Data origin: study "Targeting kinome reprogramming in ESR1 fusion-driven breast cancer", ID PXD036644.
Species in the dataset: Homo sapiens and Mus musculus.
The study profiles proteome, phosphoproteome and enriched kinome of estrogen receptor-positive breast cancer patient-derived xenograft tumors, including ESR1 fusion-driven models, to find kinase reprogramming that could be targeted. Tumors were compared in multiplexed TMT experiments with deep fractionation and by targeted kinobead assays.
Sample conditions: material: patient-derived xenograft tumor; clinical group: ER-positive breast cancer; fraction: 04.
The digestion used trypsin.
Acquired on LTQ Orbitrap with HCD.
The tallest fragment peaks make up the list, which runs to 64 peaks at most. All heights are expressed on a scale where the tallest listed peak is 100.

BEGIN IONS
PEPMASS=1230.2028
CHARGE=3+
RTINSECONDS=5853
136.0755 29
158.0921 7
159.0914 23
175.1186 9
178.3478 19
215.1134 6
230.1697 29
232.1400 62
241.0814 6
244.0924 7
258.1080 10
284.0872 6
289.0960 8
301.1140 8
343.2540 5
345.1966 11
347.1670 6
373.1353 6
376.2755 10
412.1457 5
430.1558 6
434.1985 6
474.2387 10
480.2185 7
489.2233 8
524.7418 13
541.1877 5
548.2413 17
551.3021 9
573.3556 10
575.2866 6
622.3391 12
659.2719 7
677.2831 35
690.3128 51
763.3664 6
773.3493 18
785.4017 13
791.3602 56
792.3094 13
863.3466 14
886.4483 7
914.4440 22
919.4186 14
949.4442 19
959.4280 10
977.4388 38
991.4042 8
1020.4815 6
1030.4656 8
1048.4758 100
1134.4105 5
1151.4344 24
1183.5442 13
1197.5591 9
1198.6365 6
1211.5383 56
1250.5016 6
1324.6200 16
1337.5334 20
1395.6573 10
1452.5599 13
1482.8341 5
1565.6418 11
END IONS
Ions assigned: [(175.12, "y1+ +R"), (232.14, "y2+ +G"), (347.17, "y3+ +D"), (434.20, "y4+ +S"), (548.24, "y5+ +N"), (677.28, "y6+ +E"), (792.31, "y7+ +D"), (863.35, "y8+ +A"), (991.40, "y9+ +Q"), (1151.43, "y10+ +C(+57.02)"), (1250.50, "y11+ +V"), (1337.53, "y12+ +S"), (1452.56, "y13+ +D"), (1565.64, "y14+ +L"), (345.20, "b1+ +(+229.16)-D"), (474.24, "b2+ +E"), (575.29, "b3+ +T"), (690.31, "b4+ +D"), (791.36, "b5+ +T"), (977.44, "b6+ +W"), (1048.48, "b7+ +A"), (1211.54, "b8+ +Y"), (1324.62, "b9+ +I"), (1395.66, "b10+ +A"), (158.09, "y1-NH3+"), (215.11, "y2-NH3+"), (659.27, "y6-H2O+"), (1134.41, "y10-NH3+"), (773.35, "b5-H2O+"), (959.43, "b6-H2O+"), (1030.47, "b7-H2O+"), (763.37, "a5+"), (949.44, "a6+"), (1020.48, "a7+"), (1183.54, "a8+"), (244.09, "internal-DQ"), (258.11, "internal-QE"), (289.10, "internal-C(+57.02)Q"), (301.11, "internal-GDQ"), (373.14, "internal-DQE"), (430.16, "internal-EGDQ"), (136.08, "imm Y"), (159.09, "imm W"), (230.17, "tag ion")]
Candidate sequences:
1. (+229.16)-DETDTWAYIAAEGDQEVLDSVC(+57.02)QADENSDGR [99%]
Formula: C149[13C]4H231N40[15N]O63S | Monoisotopic mass: 3687.5958 Da | Error: -2.5 ppm | Bond coverage: 24 of 30 | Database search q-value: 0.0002 | From protein: M-phase phosphoprotein 8 (MPHOSPH8, Q99549) | Measured neutral mass: 3687.587 Da | Order taken from the database: A11-V17